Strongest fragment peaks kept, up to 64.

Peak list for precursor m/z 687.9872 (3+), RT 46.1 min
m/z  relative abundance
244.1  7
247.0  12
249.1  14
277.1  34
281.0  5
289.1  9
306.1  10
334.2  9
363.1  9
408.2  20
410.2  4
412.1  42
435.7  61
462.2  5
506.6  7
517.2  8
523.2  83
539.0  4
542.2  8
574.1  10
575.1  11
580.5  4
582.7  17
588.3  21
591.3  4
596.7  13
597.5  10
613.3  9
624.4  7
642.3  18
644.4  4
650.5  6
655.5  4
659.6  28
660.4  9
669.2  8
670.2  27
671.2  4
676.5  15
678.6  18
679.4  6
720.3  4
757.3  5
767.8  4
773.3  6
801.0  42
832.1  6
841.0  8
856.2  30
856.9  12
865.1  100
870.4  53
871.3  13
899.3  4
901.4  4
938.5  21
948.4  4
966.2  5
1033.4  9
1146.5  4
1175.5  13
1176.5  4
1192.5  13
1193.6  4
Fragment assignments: 542.2 y4, 613.3 y5 +A, 773.3 y6 +C[Carbamidomethyl], 870.4 y7 +P, 435.7 y7^2+, 1033.4 y8 +Y, 517.2 y8^2+, 1146.5 y9 +I, 574.1 y9^2+, 642.3 y10^2+ +H, 757.3 y12^2+ +MV, 801.0 y13^2+ +S, 865.1 y14^2+ +Q, 938.5 y15^2+ +F, 334.2 b2 +WF, 462.2 b3 +Q, 1192.5 b9, 596.7 b9^2+, 899.3 b7-NH3, 306.1 a2, 588.3 b9-NH3^2+ or b9-H2O^2+, 871.3 y7 iso1, 1193.6 b9 iso1
Likeliest peptide: WFQSMVHIYPC[Carbamidomethyl]AFYGR (99%)
Mods: carbamidomethylation on C11
Formula: C98H132N24O22S2
Precursor mass error: +0.4 ppm
Backbone bonds with an ion: 11 of 15
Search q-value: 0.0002
Precursor neutral mass: 2060.940 Da

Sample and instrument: Sample details: run type: standard; material: synthetic tryptic peptide pool. Fragmentation by CID; spectra measured on Orbitrap Fusion ETD. Fragment m/z values are accurate only to about 0.5. The sample consists of synthetic peptides.